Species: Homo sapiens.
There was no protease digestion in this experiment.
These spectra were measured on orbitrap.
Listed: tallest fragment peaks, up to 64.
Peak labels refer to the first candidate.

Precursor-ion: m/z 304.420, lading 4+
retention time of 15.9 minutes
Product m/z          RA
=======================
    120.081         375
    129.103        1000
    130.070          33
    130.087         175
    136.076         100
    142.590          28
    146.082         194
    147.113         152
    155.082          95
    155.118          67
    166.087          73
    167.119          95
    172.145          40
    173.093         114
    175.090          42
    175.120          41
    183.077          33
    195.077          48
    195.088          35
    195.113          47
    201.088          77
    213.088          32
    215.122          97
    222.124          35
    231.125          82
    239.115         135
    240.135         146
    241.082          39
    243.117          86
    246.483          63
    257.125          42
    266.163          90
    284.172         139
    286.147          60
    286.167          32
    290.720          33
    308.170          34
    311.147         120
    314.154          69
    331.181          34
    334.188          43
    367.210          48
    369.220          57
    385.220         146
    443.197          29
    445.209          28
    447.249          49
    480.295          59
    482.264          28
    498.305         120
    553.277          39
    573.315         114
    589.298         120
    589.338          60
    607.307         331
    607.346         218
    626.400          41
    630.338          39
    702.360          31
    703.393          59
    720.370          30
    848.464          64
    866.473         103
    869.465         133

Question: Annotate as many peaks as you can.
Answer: {"147.113": "y1 +K", "284.172": "y2 +H", "142.590": "y2++", "385.220": "y3 +T", "498.305": "y4 +L", "626.400": "y5 +K", "331.181": "b3 +KMA", "129.103": "y1-H2O", "130.087": "y1-NH3", "266.163": "y2-H2O", "367.210": "y3-H2O", "480.295": "y4-H2O", "369.220": "y6-H2O++", "866.473": "y7-H2O", "243.117": "b2-NH3", "314.154": "b3-NH3", "443.197": "b4-NH3"}

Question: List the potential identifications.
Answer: KMAEEKLTHK
Match probability: 99%
Other possibilities: none found

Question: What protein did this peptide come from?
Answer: Stathmin (STMN1, P16949), residues 95 to 104.

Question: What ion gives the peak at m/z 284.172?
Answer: m/z 284.172 = y2; the last 2 residues (HK), charge 1+.

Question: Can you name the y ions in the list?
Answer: y1, y2, y3, y4 and y5.

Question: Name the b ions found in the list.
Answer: b3.